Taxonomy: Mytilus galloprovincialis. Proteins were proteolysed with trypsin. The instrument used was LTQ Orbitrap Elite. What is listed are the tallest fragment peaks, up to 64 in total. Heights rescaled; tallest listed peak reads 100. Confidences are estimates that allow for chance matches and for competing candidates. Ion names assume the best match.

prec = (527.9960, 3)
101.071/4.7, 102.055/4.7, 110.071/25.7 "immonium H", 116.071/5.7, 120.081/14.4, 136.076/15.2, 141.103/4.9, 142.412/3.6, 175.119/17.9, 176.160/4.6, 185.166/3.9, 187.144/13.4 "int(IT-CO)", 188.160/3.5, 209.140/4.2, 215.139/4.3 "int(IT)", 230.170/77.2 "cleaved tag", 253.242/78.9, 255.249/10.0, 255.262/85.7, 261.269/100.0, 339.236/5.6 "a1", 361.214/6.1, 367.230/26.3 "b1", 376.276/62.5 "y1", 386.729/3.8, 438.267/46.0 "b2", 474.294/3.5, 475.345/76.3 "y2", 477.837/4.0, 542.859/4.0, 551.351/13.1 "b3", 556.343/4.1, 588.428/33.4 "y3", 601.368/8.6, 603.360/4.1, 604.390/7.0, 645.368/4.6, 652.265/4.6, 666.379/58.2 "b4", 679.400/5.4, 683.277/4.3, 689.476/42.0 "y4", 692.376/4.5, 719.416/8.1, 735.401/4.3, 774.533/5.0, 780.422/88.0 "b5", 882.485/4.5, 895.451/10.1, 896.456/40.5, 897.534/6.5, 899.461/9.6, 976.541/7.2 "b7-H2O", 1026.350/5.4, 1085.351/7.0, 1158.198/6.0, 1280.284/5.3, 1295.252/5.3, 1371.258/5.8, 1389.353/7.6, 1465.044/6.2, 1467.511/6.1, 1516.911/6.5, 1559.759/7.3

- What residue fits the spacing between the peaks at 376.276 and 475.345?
  A residue mass of 99.068, that of valine (V), matches the observed gap of 99.069.

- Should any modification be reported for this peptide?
  Yep: a TMT 6/10/11-plex tag on the N-terminus and a TMT 6/10/11-plex tag on K10.

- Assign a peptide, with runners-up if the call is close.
  [+229.1629]-HAIDNITIVK[+229.1629] [0.99]

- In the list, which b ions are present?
  b1, b2, b3, b4 and b5.

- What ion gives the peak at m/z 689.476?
  What appears at m/z 689.476 is y4, namely the last 4 residues (TIVK), charge 1+.

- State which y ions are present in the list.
  y1, y2, y3 and y4.

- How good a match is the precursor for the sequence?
  Against the calculated m/z of 527.9958, the error is +0.4 ppm.